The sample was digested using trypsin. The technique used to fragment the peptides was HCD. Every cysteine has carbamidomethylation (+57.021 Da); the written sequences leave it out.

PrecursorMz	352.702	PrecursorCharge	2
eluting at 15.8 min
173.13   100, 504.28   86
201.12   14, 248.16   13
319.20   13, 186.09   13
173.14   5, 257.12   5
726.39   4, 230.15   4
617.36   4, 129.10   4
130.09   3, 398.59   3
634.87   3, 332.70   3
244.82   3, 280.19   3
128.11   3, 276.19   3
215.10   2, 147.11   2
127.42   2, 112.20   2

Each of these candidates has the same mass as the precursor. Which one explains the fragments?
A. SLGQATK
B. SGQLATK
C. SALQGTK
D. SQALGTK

Option A, SLGQATK. Matching b and y ions: 6 for A, 4 for B, 3 for C and 3 for D.

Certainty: secure, 99%
Fragment assignments:
ion	m/z
y(1)-H2O	129.10
y(1)-NH3	130.09
y(1)	147.11
a(2)	173.13
int. GQ	186.09
b(2)	201.12
a(3)	230.15
y(2)	248.16
int. GQA	257.12
y(3)	319.20
y(5)	504.28
y(6)	617.36